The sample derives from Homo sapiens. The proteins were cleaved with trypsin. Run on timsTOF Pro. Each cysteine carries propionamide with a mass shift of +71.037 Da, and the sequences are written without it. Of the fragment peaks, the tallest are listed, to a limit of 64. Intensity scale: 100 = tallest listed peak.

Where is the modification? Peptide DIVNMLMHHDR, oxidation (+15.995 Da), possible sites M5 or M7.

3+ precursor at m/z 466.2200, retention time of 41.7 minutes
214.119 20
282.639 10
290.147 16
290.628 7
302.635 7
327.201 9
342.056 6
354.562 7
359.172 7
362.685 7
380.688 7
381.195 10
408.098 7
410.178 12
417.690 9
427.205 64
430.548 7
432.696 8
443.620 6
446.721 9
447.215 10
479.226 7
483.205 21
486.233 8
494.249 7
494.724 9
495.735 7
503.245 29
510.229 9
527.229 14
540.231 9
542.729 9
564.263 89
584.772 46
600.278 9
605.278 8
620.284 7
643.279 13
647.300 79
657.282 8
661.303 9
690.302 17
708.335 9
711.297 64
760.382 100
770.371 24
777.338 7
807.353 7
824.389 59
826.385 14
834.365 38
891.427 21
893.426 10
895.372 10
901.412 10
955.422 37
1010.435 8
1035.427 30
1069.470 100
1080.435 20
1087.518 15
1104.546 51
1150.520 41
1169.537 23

It sits on M7: DIVNMLM[Oxidation]HHDR. Putting the modification on M7 matches y5 at 711.297 and y6 at 824.389; putting it on M5 does not.

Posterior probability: 99%
Peak annotations: int(VN) 214.119, y4++ 282.639, y2 290.147, int(IVN) 327.201, y3-NH3 410.178, y3 427.205, y4 564.263, y9++ 584.772, y5-CH4SO 647.300, y5 711.297, y6-CH4SO 760.382, y6-NH3 807.353, y6 824.389, y7-CH4SO 891.427, y7 955.422, y8 1069.470, y9-CH4SO 1104.546, y9-H2O 1150.520